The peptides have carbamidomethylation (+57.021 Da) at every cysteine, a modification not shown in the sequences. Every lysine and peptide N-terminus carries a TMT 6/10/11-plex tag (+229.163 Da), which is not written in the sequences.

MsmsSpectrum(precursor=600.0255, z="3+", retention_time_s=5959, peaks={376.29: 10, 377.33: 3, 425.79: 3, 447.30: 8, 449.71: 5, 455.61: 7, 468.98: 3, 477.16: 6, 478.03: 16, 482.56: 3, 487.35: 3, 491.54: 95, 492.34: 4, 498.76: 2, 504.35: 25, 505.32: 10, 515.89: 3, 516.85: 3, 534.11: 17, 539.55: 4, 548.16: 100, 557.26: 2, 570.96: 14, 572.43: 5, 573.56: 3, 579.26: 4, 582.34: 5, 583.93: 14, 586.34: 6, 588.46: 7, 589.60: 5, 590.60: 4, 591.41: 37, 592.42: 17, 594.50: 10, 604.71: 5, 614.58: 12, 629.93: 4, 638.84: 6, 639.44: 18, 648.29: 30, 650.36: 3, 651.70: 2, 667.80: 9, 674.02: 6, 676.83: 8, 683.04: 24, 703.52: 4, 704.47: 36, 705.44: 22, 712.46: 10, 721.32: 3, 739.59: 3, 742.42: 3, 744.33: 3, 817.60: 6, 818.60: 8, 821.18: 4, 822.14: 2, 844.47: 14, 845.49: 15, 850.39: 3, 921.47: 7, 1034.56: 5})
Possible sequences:
- NATSLQHLLSGAK (confidence 0.99)
Molecular formula: C73[13C]8H138N20[15N]2O23; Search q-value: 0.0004; From protein: N-alpha-acetyltransferase 16, NatA auxiliary subunit (NAA16, Q6N069); Order taken from the database: N1-Q6
Interpreted peaks: y1 376.29, y2 447.30, y3 504.35, y4 591.41, y5 704.47, y6 817.60, y7²⁺ 478.03, b6 844.47, b7²⁺ 491.54, b8²⁺ 548.16, b10²⁺ 648.29, y3-NH3 487.35, b4-NH3 586.34, y1 iso1 377.33, y3 iso1 505.32, y4 iso1 592.42, y5 iso1 705.44

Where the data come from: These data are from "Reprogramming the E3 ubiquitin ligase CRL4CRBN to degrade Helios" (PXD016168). Origin (species): Homo sapiens. Conditions of this sample: run type: fraction series; strain: Jurkat; material: cells; health: T-cell acute lymphoblastic leukemia cell line; time: 4 hours; tmt channels: vehicle (DMSO) x3, ALV1 1 µM, ALV2 1 µM; fraction: 9. Protease: trypsin. Acquisition: CID on Orbitrap Fusion Lumos. Low-resolution MS/MS; allow 0.5 m/z on fragment masses.